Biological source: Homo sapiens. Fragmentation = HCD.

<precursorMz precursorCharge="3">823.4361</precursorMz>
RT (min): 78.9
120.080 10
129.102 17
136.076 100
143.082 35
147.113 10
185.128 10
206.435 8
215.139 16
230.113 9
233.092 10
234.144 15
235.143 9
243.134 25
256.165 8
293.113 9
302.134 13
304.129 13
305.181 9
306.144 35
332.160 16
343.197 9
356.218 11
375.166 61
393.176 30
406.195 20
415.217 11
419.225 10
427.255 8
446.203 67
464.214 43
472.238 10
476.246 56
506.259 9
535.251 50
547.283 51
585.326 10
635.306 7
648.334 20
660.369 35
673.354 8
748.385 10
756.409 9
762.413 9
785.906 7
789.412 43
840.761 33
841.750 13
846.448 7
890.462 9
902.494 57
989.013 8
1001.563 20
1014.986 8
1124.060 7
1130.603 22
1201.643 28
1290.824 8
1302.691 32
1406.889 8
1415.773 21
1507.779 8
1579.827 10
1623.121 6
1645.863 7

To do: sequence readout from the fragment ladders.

The neutral mass of the precursor (m/z 823.4361, 3+) is 2467.286 Da.

Series: y; read from: C-terminus; start: water plus a proton (19.018):
y1 147.113: +128.095 = K
y2 234.144: +87.031 = S
y3 305.181: +71.037 = A
y4 419.225: +114.044 = N
y5 476.246: +57.021 = G
y6 547.283: +71.037 = A
y7 660.369: +113.086 = L/I
y8 789.412: +129.043 = E
y9 902.494: +113.082 = L/I
y10 1001.563: +99.069 = V
y11 1130.603: +129.040 = E
y12 1201.643: +71.040 = A
y13 1302.691: +101.048 = T
y14 1415.773: +113.082 = L/I
What is left from the last y ion to MH+: 1052.52 = a gap, not read here

b-ion ladder, read starting at the N-terminus, from a single proton (1.007):
b ion 143.082: +142.075 = tentatively A + A
b ion 306.144: +163.062 = Y
b ion 393.176: +87.032 = S
b ion 464.214: +71.038 = A
b ion 535.251: +71.037 = A
b ion 648.334: +113.083 = L/I
b ion 890.462: +242.128 = a gap that could be E + L/I, or K + N

Between the cleavages of b 890.462 and y 1415.773, by the precursor mass: 163.07 = Y

Partial sequence: [gap 142.075]YSAAL[gap 242.128]YLTAEVLELAGNASK. Each L may be isoleucine.

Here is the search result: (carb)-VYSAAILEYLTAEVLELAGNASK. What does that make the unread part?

142.075: (carb)-V, 142.074 by calculation
242.128: LE, 242.127 by calculation
Peptide mass: 2467.285 Da (calculated).

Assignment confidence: high, 99%
Ions assigned: 129.102 = y1-H2O, 136.076 = Imm-Y, 143.082 = b1, 147.113 = y1, 185.128 = internal AI, 215.139 = internal LT, 230.113 = y5-NH3²⁺, 234.144 = y2, 243.134 = internal LE, 256.165 = internal AAI, 293.113 = internal EY, 302.134 = internal TAE, 305.181 = y3, 306.144 = b2, 343.197 = internal SAAI, 356.218 = internal ILE, 375.166 = b3-H2O, 393.176 = b3, 406.195 = internal LEY, 415.217 = internal LTAE, 419.225 = y4, 427.255 = internal AILE, 446.203 = b4-H2O, 464.214 = b4, 476.246 = y5, 535.251 = b5, 547.283 = y6, 648.334 = b6, 660.369 = y7, 789.412 = y8, 890.462 = b8, 902.494 = y9, 1001.563 = y10, 1130.603 = y11, 1201.643 = y12, 1302.691 = y13, 1415.773 = y14